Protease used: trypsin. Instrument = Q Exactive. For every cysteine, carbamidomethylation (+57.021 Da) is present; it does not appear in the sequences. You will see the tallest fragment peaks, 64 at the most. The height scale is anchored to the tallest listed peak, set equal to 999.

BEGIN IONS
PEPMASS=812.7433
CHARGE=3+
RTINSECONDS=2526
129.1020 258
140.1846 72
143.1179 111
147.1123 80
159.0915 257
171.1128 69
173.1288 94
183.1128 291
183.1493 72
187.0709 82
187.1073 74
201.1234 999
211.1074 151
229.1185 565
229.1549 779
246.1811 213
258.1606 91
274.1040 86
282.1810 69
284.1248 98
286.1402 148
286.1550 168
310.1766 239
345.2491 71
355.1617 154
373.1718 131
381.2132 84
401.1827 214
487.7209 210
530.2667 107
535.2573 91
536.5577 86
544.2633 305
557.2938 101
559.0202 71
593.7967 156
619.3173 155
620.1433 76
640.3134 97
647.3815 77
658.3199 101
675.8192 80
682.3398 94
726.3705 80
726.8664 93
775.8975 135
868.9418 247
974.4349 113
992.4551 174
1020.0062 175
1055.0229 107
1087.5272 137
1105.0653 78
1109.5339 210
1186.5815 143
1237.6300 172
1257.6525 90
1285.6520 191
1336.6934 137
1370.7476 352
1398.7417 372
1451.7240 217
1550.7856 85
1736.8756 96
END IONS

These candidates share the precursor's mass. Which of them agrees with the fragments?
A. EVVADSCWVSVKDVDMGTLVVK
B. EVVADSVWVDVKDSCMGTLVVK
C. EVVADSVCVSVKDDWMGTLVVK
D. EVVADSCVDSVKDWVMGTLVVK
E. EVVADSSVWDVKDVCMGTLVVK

B (EVVADSVWVDVKDSCMGTLVVK). Matched b and y ions: 6 for A, 16 for B, 8 for C, 6 for D and 7 for E.

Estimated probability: 0.99
Assigned peaks: 129.1020 is y1-H2O, 143.1179 is VA-CO internal, 147.1123 is y1, 159.0915 is imm(W), 171.1128 is VA internal, 173.1288 is y3++, 187.0709 is AD internal, 187.1073 is SV internal, 201.1234 is a2, 211.1074 is b2-H2O, 229.1185 is b2, 229.1549 is y2-NH3, 246.1811 is y2, 258.1606 is VW-CO internal, 274.1040 is ADS internal, 286.1402 is VAD internal, 286.1550 is VW internal, 310.1766 is b3-H2O, 345.2491 is y3, 373.1718 is VADS internal, 381.2132 is b4-H2O, 401.1827 is WVD internal, 619.3173 is y11++, 682.3398 is b7-H2O, 726.3705 is y13++, 726.8664 is y13++ isotope, 775.8975 is y14++, 868.9418 is y15++, 1055.0229 is y19++, 1109.5339 is y10, 1237.6300 is y11, 1336.6934 is y12, 1451.7240 is y13, 1550.7856 is y14, 1736.8756 is y15